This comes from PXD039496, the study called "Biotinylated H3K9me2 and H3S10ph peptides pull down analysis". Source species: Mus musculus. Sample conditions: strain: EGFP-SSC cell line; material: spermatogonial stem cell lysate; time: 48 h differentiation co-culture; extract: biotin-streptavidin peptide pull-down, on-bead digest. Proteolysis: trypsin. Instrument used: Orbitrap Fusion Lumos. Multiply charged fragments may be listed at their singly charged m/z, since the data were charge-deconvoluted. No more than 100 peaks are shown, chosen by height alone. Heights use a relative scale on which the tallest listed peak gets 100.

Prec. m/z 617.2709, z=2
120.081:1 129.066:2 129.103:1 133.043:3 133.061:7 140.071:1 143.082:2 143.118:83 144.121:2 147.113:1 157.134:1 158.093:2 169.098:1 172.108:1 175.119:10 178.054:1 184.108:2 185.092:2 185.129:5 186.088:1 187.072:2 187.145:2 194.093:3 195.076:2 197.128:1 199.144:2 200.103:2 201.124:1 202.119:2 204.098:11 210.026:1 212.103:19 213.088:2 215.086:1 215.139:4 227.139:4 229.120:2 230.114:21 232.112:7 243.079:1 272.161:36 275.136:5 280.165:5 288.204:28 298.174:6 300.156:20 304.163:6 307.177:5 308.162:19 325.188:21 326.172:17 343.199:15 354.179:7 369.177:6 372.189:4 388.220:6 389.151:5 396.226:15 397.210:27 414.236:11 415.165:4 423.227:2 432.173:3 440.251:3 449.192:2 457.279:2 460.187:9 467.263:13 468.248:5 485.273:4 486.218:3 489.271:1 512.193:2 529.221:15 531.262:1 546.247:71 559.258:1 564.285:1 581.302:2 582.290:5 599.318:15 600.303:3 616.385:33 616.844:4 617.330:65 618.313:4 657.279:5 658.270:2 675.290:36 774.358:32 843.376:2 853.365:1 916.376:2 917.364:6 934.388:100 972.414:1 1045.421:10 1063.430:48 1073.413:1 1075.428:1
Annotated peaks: 934.388 [y7] | 143.118 [a1] | 546.247 [y4] | 1063.430 [y8] | 675.290 [y5] | 272.161 [a2] | 774.358 [y6] | 300.156 [b2] | 308.162 [internal VEP-H2O] | 212.103 [internal PN] | 326.172 [internal VEP] | 529.221 [y4-NH3] | 1045.421 [y8-H2O] | 175.119 [y1] | 460.187 [b3] | 917.364 [y7-NH3] | 657.279 [y5-H2O] | 389.151 [internal EC[Carbamidomethyl]V] | 133.043 [Imm-C(cam)] | 158.093 [y1-NH3] | 916.376 [y7-H2O] | 229.120 [internal VE] | 184.108 [internal PN-CO] | 449.192 [y3] | 144.121 [a1 iso1] | 201.124 [internal VE-CO] | 559.258 [b4] | 531.262 [a4]
Rank 1: [Carbamidomethyl]-LEC[Carbamidomethyl]VEPNC[Carbamidomethyl]R
ID confidence: 0.85
Precursor mass error: -0.4 ppm
Backbone bonds with an ion: 7 of 8
From protein: Large ribosomal subunit protein eL42 (Rpl36a, P83882)
Position in protein: 70-78
Organism: Mus musculus
Order not shown by the fragments: N7-C8